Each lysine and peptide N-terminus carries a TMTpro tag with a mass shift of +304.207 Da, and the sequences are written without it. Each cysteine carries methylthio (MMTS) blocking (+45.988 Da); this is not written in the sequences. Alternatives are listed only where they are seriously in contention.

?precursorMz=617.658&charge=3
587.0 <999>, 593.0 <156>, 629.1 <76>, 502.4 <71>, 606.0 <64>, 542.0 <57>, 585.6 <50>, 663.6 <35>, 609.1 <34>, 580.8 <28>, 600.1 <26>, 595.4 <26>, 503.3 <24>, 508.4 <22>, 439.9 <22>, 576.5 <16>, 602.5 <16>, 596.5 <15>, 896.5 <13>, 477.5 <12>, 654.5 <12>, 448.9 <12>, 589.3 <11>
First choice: SSSSGSVGESSSKG
Confidence in the match: fairly high, 90%
PTMs: only the fixed ones | Molecular formula: C62[13C]14H129N17[15N]4O31 | Intensity explained: 25% | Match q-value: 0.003 | Organism: Homo sapiens | Neutral mass: 1849.952 Da | Specificity: one end was not made by the enzyme | Order taken from the database: S1-S4, G5-V7, G8-E9
Annotation: y2 at 508.4, y3 at 595.4, y10++ at 600.1, b7 at 896.5, b9++ at 542.0, b10++ at 585.6, b11++ at 629.1, b13+++ at 593.0, b7-H2O++ at 439.9

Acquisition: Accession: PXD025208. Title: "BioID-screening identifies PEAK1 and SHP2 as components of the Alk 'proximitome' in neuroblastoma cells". The origin of the sample is Homo sapiens. Enzyme: trypsin. Instrument used: Orbitrap Fusion Lumos. Fragmentation used: CID. Fragment tolerance: 0.5 m/z.